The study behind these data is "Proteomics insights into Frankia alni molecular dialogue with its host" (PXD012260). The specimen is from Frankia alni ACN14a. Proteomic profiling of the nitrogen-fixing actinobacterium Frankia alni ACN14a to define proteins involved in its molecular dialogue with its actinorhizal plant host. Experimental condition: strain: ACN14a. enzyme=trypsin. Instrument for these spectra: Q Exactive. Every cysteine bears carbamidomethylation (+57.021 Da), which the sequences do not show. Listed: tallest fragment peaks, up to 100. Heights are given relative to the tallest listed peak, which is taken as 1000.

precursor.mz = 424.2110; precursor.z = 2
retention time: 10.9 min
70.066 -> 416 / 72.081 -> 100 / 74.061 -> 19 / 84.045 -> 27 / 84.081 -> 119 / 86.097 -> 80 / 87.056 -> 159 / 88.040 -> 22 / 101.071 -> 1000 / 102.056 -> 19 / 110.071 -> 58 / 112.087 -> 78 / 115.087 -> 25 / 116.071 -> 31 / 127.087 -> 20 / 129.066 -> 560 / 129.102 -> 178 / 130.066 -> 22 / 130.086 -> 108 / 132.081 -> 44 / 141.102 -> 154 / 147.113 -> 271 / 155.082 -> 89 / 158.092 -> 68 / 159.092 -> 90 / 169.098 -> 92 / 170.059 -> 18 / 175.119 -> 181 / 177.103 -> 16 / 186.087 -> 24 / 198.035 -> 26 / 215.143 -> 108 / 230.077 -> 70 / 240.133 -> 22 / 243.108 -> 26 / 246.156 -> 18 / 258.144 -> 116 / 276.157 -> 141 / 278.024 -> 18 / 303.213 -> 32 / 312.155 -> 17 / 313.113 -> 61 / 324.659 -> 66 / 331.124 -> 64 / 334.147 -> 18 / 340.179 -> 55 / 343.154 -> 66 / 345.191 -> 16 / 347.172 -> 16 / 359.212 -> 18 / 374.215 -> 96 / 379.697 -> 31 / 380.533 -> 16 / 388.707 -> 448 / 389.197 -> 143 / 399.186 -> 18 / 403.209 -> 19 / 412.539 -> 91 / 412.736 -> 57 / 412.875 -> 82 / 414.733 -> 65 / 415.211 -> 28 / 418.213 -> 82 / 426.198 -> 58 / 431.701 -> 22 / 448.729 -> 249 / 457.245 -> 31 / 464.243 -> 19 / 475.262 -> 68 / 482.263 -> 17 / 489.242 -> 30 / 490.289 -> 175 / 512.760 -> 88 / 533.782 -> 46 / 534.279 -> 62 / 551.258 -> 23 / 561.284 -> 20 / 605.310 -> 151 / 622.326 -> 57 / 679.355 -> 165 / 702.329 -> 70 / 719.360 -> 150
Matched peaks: {"immonium T": 74.061, "immonium E-H2O": 84.045, "immonium K-NH3": 84.081, "immonium L/I": 86.097, "immonium N": 87.056, "immonium D": 88.040, "a2": 101.071, "immonium E": 102.056, "b2": 129.066, "y1-H2O": 129.102, "y1-NH3": 130.086, "y1": 147.113, "b3": 243.108, "y2-H2O": 258.144, "y2": 276.157, "internal NDT-H2O": 313.113, "internal NDT": 331.124, "prec-H2O(2+)": 415.211, "y4": 490.289, "y5": 605.310, "y6-NH3": 702.329, "y6": 719.360}
ID: GANDTLEK (prob. 0.99)
Molecular formula: C34H58N10O15
Neutral mass: 846.407 Da